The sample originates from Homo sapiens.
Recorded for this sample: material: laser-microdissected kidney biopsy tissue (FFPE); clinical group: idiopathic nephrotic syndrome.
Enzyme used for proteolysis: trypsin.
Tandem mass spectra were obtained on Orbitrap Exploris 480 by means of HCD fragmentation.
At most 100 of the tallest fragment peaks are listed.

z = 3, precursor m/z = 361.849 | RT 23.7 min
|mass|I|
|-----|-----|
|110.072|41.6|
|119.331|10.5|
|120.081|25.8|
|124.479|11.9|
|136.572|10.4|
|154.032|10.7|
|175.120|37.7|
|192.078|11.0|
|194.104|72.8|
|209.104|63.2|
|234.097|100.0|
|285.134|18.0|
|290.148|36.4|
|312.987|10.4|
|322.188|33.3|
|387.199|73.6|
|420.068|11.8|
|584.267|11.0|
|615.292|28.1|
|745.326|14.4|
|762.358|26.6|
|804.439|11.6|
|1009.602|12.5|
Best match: IAHFGGNPDR
Est. probability: 0.99
Theoretical neutral mass: 1082.5257 Da; Cleavages seen: 5 of 9; Protein: Cocaine esterase (CES2, O00748); Taxon: Homo sapiens; Neutral mass: 1082.525 Da; Specificity: one end was not made by the enzyme; Residues the ladder does not order: I1-H3, G5-N7
Fragment annotation:
175.120 → y1+
290.148 → y2+
387.199 → y3+
194.104 → y3++
615.292 → y6+
762.358 → y7+
322.188 → b3+
136.572 → y2-H2O++
745.326 → y7-NH3+
209.104 → internal AH
285.134 → internal HF
110.072 → imm H
120.081 → imm F